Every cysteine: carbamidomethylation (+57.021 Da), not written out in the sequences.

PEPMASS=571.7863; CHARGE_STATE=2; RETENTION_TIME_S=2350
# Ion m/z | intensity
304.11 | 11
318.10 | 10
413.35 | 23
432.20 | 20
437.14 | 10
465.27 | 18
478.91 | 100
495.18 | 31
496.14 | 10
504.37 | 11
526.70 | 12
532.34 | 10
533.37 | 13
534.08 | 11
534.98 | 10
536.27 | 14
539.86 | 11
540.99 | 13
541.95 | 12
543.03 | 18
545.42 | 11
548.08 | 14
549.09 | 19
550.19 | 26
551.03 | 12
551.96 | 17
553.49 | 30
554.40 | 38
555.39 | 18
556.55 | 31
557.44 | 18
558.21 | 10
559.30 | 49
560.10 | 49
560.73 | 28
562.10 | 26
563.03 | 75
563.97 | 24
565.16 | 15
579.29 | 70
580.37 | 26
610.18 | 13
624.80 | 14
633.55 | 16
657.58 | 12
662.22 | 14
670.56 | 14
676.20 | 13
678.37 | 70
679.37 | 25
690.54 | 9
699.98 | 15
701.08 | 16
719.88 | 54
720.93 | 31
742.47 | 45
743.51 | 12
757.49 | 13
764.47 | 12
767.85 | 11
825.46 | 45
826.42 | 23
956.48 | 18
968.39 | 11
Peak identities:
- 304.11: y2
- 318.10: b3
- 413.35: y6(2+)
- 432.20: y3
- 478.91: y7(2+)
- 563.03: prec-H2O(2+)
- 579.29: y4
- 580.37: y4 13C
- 678.37: y5
- 679.37: y5 13C
- 825.46: y6
- 826.42: y6 13C
- 956.48: y7
- 968.39: b8
Candidate: GEMFVFKER, probability 99%
PTMs: none; Theoretical neutral mass: 1141.5590 Da; Precursor mass error: -0.8 ppm; Protein match: Matrix metalloproteinase-14 (Mmp14, P53690); Precursor neutral mass: 1141.558 Da; Residues whose order the peaks leave open: G1-E2

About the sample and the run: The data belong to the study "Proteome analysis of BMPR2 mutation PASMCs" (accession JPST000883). The specimen is from Mus musculus. Sample conditions: material: pulmonary artery smooth muscle cells; treatment: hypoxia. Protein digestion was performed with trypsin. These spectra were measured on Orbitrap Fusion ETD. The fragment scans are low resolution (about ±0.5 m/z).